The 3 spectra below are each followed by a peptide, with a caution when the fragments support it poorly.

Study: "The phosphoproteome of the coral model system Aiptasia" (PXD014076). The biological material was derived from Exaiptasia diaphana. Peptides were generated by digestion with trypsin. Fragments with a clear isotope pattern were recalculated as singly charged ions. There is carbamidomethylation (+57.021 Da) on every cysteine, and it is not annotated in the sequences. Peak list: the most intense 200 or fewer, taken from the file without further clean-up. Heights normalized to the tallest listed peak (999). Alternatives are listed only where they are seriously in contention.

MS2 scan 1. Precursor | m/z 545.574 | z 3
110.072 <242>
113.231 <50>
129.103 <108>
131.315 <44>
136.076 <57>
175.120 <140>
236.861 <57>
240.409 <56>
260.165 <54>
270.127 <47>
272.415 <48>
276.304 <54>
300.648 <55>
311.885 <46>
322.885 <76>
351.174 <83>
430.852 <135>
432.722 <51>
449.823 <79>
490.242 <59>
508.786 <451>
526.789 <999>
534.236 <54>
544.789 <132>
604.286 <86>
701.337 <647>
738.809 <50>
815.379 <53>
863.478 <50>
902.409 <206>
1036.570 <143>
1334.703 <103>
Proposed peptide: HKTS[Phospho]QASNPNWER - 0.70; HKT[Phospho]SQASNPNWER - 0.25
The fragments leave the site open.
Source protein: Solute carrier family 15 member 4 (A0A913YD45); Position in protein: 553-565
Marked peaks under the best match: 175.120: y1 | 490.242: y3 | 604.286: y4 | 701.337: y5 | 351.174: y5++ | 815.379: y6 | 902.409: y7 | 110.072: H immonium

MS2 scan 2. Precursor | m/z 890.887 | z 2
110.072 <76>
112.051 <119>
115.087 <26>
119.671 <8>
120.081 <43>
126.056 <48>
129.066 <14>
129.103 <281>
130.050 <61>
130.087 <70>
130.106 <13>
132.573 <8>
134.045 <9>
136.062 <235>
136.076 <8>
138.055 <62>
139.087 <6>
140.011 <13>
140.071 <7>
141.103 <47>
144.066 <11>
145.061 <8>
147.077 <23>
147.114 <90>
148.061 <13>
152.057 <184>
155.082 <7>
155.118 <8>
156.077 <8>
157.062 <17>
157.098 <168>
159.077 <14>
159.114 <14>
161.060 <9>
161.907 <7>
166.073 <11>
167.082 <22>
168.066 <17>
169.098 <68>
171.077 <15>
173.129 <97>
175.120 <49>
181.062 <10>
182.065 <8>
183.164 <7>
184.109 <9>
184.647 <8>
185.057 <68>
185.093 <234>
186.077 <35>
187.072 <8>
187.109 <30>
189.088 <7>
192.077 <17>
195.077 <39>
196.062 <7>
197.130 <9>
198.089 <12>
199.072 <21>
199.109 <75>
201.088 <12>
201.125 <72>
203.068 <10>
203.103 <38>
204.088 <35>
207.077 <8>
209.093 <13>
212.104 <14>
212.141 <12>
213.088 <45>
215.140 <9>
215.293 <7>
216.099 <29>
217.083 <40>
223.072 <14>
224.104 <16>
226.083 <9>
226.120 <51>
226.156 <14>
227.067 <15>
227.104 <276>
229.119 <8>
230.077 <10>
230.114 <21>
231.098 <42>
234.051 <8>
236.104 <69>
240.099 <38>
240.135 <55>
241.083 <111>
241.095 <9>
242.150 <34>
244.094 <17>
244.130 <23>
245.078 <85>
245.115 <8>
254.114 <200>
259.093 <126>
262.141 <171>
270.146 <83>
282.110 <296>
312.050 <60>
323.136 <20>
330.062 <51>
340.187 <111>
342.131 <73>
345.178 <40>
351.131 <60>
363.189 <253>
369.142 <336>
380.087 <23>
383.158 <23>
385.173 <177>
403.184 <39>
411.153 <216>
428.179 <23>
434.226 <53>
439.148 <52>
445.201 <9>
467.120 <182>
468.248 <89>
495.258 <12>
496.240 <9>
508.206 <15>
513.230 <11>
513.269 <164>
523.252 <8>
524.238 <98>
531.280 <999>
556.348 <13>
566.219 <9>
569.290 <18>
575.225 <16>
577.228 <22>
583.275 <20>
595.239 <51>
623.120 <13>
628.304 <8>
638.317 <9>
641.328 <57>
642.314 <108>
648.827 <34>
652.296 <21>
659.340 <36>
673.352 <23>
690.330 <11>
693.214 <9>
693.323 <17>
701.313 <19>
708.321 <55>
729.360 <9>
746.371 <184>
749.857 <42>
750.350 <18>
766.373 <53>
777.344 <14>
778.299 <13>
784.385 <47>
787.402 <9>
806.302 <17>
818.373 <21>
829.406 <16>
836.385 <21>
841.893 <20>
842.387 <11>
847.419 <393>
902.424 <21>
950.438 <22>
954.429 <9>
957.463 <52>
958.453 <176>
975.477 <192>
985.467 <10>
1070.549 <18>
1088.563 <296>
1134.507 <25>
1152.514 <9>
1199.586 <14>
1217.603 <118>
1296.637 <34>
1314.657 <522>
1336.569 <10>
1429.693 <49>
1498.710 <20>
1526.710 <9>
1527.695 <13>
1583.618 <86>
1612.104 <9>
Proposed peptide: SPS[Phospho]DPELQTSQPATDK - 0.98
Chemical formula: C70H114N19O33P; Bond coverage: 14 of 15
Marked peaks: 147.114: y1 | 262.141: y2 | 363.189: y3 | 434.226: y4 | 531.280: y5 | 659.340: y6 | 746.371: y7 | 847.419: y8 | 975.477: y9 | 1088.563: y10 | 1217.603: y11 | 1314.657: y12 | 1429.693: y13 | 185.093: b2 | 467.120: b4 | 693.214: b6 | 806.302: b7 | 129.103: y1-H2O | 130.087: y1-NH3 | 244.130: y2-H2O | 245.115: y2-NH3 | 345.178: y3-H2O | 513.269: y5-H2O | 641.328: y6-H2O | 642.314: y6-NH3 | 829.406: y8-H2O | 957.463: y9-H2O | 958.453: y9-NH3 | 1070.549: y10-H2O | 1199.586: y11-H2O | 1296.637: y12-H2O | 648.827: y12-H2O++ | 1498.710: y14-H3PO4 | 749.857: y14-H3PO4++ | 167.082: b2-H2O | 254.114: b3-H3PO4 | 369.142: b4-H3PO4 | 595.239: b6-H3PO4 | 708.321: b7-H3PO4 | 836.385: b8-H3PO4 | 1152.514: b11-H3PO4 | 157.098: a2 | 841.893: parent-H3PO4++ | 141.103: internal-PA-CO | 169.098: internal-PA | 171.077: internal-TS-H2O | 189.088: internal-TS | 198.089: internal-SQ-H2O | 199.072: internal-TD-H2O | 199.109: internal-PE-CO | 209.093: internal-PE-H2O | 212.104: internal-QT-H2O | 213.088: internal-DP | 216.099: internal-SQ | 217.083: internal-TD | 226.120: internal-QP | 227.104: internal-PE | 230.114: internal-QT | 242.150: internal-LQ | 270.146: internal-PAT | 340.187: internal-PEL | 342.131: internal-DPE | 380.087: internal-PS[Phospho]D | 385.173: internal-PATD | 468.248: internal-PELQ | 130.106: y1-H2O isotope | 842.387: parent-H3PO4++ isotope

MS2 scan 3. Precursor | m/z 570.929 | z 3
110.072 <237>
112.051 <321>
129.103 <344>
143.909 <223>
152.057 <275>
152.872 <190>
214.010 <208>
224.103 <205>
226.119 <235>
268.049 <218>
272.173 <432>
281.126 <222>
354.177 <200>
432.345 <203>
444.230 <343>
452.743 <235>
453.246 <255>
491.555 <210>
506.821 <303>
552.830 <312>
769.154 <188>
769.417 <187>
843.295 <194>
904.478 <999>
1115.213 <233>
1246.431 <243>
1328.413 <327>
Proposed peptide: ATS[Phospho]NPQQPGNNHLPR - 0.45; AT[Phospho]SNPQQPGNNHLPR - 0.15
The fragments leave the site open.
Marked peaks under the best match: 272.173: y2 | 904.478: y8 | 452.743: y8++ | 444.230: y8-NH3++ | 354.177: internal-PQQ | 110.072: H immonium | 453.246: y8++ isotope